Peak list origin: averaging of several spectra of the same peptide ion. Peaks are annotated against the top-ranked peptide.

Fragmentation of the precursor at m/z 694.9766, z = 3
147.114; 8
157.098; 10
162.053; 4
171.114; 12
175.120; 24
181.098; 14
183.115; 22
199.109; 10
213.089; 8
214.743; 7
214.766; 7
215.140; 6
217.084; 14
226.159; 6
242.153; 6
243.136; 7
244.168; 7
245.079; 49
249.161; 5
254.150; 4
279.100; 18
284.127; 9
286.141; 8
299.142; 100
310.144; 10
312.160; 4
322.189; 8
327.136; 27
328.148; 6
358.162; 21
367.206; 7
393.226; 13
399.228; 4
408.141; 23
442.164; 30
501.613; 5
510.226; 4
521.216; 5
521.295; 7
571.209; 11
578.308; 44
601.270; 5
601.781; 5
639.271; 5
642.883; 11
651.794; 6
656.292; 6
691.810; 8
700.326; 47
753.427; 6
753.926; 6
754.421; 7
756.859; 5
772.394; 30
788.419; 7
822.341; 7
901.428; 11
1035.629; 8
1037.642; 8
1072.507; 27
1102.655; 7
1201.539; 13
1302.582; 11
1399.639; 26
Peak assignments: 171.114 internal PT-CO, 175.120 y1, 181.098 internal PT-H2O, 199.109 internal PT, 215.140 internal EL-CO, 217.084 internal DE-CO, 243.136 internal EL, 245.079 internal DE, 279.100 internal YD, 299.142 a2, 310.144 internal PTE-H2O, 322.189 y2, 327.136 b2, 328.148 internal PTE, 358.162 internal DEL, 393.226 y3, 408.141 internal YDE, 442.164 b3, 521.295 y4, 571.209 b4, 578.308 y5, 601.270 y10^2, 601.781 y10^2 13C, 651.794 y11^2, 691.810 y12-NH3^2, 700.326 y12^2, 756.859 y13^2, 772.394 y6, 901.428 y7, 1072.507 y9, 1201.539 y10, 1302.582 y11, 1399.639 y12
Sequence: YYDELPTEGNEH[Carbamidomethyl]GQAFR
Probability correct: 0.99
Other possibilities: none close
Theoretical neutral mass: 2081.9079 Da
Explained intensity: 75%
Order taken from the database: G9-N10

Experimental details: Sample from Escherichia coli. The peptide ions were fragmented by HCD.